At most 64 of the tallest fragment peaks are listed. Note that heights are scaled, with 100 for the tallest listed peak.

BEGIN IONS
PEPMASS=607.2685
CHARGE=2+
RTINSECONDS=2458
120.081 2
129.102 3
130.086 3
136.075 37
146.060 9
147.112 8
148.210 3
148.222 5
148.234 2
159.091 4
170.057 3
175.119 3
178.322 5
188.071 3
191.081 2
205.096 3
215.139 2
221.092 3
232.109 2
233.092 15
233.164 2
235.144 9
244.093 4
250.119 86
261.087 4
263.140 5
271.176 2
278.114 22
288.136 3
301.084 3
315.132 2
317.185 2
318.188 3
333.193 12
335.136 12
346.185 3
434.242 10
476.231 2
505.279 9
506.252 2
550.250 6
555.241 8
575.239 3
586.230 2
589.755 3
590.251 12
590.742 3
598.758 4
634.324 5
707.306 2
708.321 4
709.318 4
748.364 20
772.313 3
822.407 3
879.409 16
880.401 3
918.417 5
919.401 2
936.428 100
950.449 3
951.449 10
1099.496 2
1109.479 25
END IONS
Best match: NYGMNEATWK [99%]
Mods: none
Elemental formula: C53H76N14O17S
Theoretical neutral mass: 1212.5234 Da
Error: -0.8 ppm
Explained intensity: 68%
Bond coverage: 9 of 9
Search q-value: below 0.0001
Neutral mass: 1212.522 Da
Cleavage: one end was not made by the enzyme
Annotation:
y1 147.112
y2 333.193
y3 434.242
y4 505.279
y5 634.324
y6 748.364
y7 879.409
y8 936.428
y9 1099.496
y9^2 550.250
b2 278.114
b3 335.136
y1-H2O 129.102
y1-NH3 130.086
y8-H2O 918.417
y8-NH3 919.401
b2-NH3 261.087
a2 250.119
p-NH3^2 598.758
internal YG 221.092
internal NE 244.093
internal TW 288.136
internal NEA 315.132
immonium Y 136.075
immonium W 159.091

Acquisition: The study's record names Yarrowia lipolytica and Rhodotorula toruloides. Conditions of this sample: strain: IFO0880; material: cells; method: label-free data-dependent acquisition, Orbitrap Fusion Lumos. Proteins were cut into peptides with trypsin. Fragmentation by HCD.